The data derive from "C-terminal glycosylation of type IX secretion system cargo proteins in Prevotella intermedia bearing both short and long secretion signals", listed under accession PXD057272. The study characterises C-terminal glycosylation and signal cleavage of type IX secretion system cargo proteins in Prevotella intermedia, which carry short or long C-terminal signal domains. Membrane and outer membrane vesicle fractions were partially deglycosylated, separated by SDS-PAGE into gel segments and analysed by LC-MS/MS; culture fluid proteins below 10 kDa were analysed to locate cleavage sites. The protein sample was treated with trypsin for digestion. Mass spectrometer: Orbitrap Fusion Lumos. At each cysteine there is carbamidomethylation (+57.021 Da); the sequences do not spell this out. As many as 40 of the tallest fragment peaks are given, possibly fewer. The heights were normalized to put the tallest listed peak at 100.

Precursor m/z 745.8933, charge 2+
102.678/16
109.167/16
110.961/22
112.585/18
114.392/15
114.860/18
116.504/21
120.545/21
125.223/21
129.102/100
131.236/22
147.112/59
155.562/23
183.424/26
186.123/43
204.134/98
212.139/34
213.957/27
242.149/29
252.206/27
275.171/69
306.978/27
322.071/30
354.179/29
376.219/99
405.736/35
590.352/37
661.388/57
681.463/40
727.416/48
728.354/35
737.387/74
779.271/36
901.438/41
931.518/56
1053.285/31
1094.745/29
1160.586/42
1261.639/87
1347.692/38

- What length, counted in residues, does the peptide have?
  Number of residues: 15.

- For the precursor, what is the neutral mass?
  The expression (m/z − 1.00728) × 2 evaluates to 1489.772 Da.

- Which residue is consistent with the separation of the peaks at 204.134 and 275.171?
  Gap of 71.037 observed, consistent with residue mass 71.037 for alanine (A).

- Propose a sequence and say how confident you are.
  KTTNDNGVATLTAGK
Certainty: 0.99
Other contenders: none in contention

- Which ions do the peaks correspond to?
  y1-H2O	129.102
y4	376.219
y2	204.134
y13	1261.639
p-NH3++	737.387
y3	275.171
y1	147.112
y7	661.388
y10	931.518
y2-H2O	186.123
y12	1160.586
b9	901.438
y6	590.352
b2-H2O	212.139